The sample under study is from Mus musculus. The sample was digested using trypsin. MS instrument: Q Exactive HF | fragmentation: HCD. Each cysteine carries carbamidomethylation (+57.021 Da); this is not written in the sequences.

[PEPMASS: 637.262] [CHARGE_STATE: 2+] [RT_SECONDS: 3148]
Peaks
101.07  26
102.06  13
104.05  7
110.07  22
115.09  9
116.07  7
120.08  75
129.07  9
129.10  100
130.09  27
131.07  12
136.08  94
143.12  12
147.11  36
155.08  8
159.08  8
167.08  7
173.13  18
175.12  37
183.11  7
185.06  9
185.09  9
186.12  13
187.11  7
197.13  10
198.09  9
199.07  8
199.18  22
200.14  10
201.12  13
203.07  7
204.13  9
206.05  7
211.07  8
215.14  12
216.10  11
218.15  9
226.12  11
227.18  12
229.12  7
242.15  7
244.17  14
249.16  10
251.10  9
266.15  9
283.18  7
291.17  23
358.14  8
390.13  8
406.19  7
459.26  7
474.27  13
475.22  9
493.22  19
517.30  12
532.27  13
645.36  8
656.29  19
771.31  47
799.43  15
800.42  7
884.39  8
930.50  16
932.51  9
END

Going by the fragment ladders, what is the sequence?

The precursor's neutral mass is 1272.509 Da, given m/z 637.262 and charge 2+.

y series, C-terminal end first, starting from the mass of water plus a proton (19.018):
y1 147.11: +128.09 = K
y2 204.13: +57.02 = G
y3 291.17: +87.04 = S
y4 406.19: +115.02 = D
y5 493.22: +87.03 = S
y6 656.29: +163.07 = Y
y7 771.31: +115.02 = D
y8 884.39: +113.08 = L/I
Gap between the last y ion and the whole peptide (MH+): 389.13 = a gap, left open

Putting the steps together: <389.13>LDYSDSGK. This is not a full sequence. I and L are not distinguished.

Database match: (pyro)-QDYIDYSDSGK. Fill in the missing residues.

The gap of 389.13 is (pyro)-QDY, calculated 389.122.
The whole peptide comes to 1272.515 Da, against 1272.509 measured.

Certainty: 99%
Peak annotations:
y1 147.11
y2 204.13
y3 291.17
y4 406.19
y5 493.22
y6 656.29
y7 771.31
y8 884.39
b3 390.13
y1-H2O 129.10
y1-NH3 130.09
y2-H2O 186.12
y2-NH3 187.11
y5-H2O 475.22
a2 199.07
immonium Q 101.07
immonium Y 136.08